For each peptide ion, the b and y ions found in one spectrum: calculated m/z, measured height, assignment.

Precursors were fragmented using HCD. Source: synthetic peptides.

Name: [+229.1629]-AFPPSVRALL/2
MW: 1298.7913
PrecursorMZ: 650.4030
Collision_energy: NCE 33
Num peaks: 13
132.102 4 y1
245.186 10 y2
301.207 69 b1
426.769 4 y8²⁺
448.276 100 b2
492.795 30 b7²⁺
545.328 6 b3
584.856 26 b9²⁺
729.413 17 b5
755.477 12 y7
828.482 7 b6
852.530 89 y8
999.599 29 y9

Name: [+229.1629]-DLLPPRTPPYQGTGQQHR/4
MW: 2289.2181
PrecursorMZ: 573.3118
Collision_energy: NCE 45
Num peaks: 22
156.593 2 y2²⁺
175.119 64 y1
312.178 16 y2
345.197 46 b1
363.686 1 y6²⁺
440.236 13 y3
458.281 100 b2
461.290 40 b6²⁺
511.813 53 b7²⁺
560.340 4 b8²⁺
568.295 7 y4
571.365 71 b3
608.866 9 b9²⁺
625.316 23 y5
668.418 6 b4
690.398 10 b10²⁺
726.364 11 y6
754.427 3 b11²⁺
782.938 3 b12²⁺
783.386 26 y7
911.444 5 y8
1074.508 2 y9

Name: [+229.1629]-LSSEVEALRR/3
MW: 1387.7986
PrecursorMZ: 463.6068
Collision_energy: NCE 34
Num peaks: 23
166.114 4 y2²⁺
175.119 63 y1
222.656 2 y3²⁺
258.174 61 y4²⁺
322.696 5 y5²⁺
331.220 4 y2
343.254 10 b1
372.230 74 y6²⁺
430.286 10 b2
444.304 6 y3
480.267 7 y8²⁺
515.341 14 y4
517.318 29 b3
523.783 15 y9²⁺
607.851 39 b9²⁺
644.384 10 y5
646.361 100 b4
743.452 3 y6
745.429 24 b5
874.472 15 b6
945.509 4 b7
1046.559 2 y9
1058.593 2 b8

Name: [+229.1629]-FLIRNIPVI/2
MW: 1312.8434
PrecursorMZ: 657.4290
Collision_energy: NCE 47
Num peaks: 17
132.102 3 y1
231.170 16 y2
328.223 15 y3
377.239 63 b1
380.258 62 b4²⁺
437.279 37 b5²⁺
441.307 2 y4
490.323 100 b2
493.821 4 b6²⁺
542.347 6 b7²⁺
591.882 1 b8²⁺
603.407 46 b3
711.451 6 y6
759.508 6 b4
824.535 5 y7
873.551 6 b5
937.619 3 y8

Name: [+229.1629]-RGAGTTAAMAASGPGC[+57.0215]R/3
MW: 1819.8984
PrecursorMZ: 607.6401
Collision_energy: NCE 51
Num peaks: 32
168.078 2 y2²⁺
175.119 96 y1
193.639 18 b1²⁺
222.150 11 b2²⁺
245.116 18 y4²⁺
257.669 6 b3²⁺
273.626 1 y5²⁺
286.179 14 b4²⁺
335.150 14 y2
336.703 33 b5²⁺
386.271 40 b1
387.227 100 b6²⁺
392.171 37 y3
422.746 76 b7²⁺
443.293 9 b2
458.264 34 b8²⁺
489.224 40 y4
514.330 10 b3
523.784 4 b9²⁺
546.245 36 y5
559.303 1 b10²⁺
571.351 20 b4
633.277 39 y6
672.399 24 b5
704.314 23 y7
773.447 54 b6
775.352 23 y8
844.484 45 b7
906.392 5 y9
915.521 20 b8
977.429 2 y10
1046.561 2 b9

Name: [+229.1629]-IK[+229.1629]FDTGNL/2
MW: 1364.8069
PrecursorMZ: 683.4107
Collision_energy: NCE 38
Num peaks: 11
132.102 1 y1
246.145 3 y2
343.254 13 b1
481.807 100 b4²⁺
532.331 9 b5²⁺
560.842 11 b6²⁺
617.863 21 b7²⁺
700.512 2 b2
962.608 2 b4
1023.567 5 y7
1120.677 1 b6

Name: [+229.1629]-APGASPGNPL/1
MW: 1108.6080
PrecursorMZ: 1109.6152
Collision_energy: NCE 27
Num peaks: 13
229.155 3 y2
301.207 23 b1
343.198 1 y3
398.260 2 b2
455.282 4 b3
497.272 26 y5
526.319 23 b4
584.304 8 y6
613.351 70 b5
767.425 6 b7
809.415 100 y9
881.468 66 b8
978.521 3 b9

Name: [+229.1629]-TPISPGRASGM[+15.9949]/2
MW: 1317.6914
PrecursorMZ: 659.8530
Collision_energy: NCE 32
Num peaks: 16
166.053 7 y1
223.075 6 y2
310.107 3 y3
331.218 100 b1
381.144 1 y4
469.785 13 b7²⁺
494.748 4 y10²⁺
505.303 3 b8²⁺
541.355 13 b3
548.819 3 b9²⁺
577.330 11 b10²⁺
691.319 8 y7
778.351 10 y8
782.461 2 b6
891.435 2 y9
988.488 61 y10

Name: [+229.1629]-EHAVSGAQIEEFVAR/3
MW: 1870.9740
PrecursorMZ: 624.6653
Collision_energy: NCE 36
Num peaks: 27
175.119 36 y1
246.156 15 y2
248.639 74 b2²⁺
284.158 70 b3²⁺
333.692 35 b4²⁺
345.224 12 y3
359.213 32 b1
377.208 18 b5²⁺
405.719 61 b6²⁺
432.235 5 y7²⁺
441.238 21 b7²⁺
492.293 37 y4
496.272 97 b2
505.267 26 b8²⁺
567.309 100 b3
621.336 46 y5
666.377 46 b4
750.378 83 y6
753.409 12 b5
810.431 16 b6
863.462 53 y7
881.468 27 b7
991.521 13 y8
1009.526 7 b8
1062.558 5 y9
1119.579 5 y10
1206.611 16 y11

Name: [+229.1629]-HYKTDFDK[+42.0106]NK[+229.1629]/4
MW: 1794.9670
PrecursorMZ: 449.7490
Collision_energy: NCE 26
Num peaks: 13
245.663 8 y2²⁺
329.697 7 b3²⁺
330.716 13 y3²⁺
376.276 100 y1
380.221 5 b4²⁺
388.229 2 y4²⁺
436.226 8 b8³⁺
437.735 34 b5²⁺
474.240 3 b9³⁺
490.319 88 y2
511.269 30 b6²⁺
568.782 100 b7²⁺
653.835 34 b8²⁺